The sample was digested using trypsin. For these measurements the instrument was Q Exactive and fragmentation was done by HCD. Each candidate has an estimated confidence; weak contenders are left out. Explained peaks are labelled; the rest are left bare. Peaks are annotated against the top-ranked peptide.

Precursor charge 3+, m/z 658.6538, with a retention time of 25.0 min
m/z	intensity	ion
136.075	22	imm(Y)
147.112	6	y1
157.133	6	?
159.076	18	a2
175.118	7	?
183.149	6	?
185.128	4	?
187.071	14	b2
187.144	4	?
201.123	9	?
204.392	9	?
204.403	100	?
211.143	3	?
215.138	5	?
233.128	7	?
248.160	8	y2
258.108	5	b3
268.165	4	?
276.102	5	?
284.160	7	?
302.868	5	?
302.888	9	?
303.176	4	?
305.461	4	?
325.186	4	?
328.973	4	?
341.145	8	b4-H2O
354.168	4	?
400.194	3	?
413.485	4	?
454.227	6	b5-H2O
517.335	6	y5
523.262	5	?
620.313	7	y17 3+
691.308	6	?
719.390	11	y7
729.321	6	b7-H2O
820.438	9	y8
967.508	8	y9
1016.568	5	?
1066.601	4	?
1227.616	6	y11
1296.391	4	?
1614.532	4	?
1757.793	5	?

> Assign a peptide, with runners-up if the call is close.
DAATIM[Oxidation]QPYFTSN[Deamidated]GLVTK - 0.90